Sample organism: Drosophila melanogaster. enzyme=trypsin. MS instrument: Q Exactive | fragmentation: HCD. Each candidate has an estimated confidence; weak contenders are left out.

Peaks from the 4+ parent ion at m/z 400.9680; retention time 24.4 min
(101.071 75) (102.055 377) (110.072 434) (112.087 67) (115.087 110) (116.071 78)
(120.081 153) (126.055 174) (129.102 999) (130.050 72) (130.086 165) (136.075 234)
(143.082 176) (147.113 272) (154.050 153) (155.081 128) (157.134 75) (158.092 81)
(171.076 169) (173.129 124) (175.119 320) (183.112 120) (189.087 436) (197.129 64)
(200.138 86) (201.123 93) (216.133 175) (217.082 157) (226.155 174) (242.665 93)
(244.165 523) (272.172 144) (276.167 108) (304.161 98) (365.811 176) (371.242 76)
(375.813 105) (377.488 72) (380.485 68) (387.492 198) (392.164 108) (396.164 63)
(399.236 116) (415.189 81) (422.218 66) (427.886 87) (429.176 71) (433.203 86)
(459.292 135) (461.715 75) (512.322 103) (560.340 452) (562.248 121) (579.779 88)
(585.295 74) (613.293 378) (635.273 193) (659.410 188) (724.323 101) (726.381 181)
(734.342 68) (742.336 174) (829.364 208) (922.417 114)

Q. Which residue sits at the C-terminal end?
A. K (lysine).

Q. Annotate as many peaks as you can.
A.
E immonium: 102.06
R-NH3 immonium: 112.09
y1-H2O: 129.10
y1-NH3: 130.09
y1: 147.11
a2: 189.09
b2: 217.08
y2-H2O: 226.16
y2: 244.17
b7++: 415.19
y4: 459.29
y5: 560.34
y6: 659.41
b7: 829.36

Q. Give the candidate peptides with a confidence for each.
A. SEERPTEIVTSKPK (high, 99%)

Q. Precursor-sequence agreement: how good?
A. The deviation from the calculated m/z of 400.9690 is -2.4 ppm.

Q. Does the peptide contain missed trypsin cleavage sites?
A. The peptide contains none.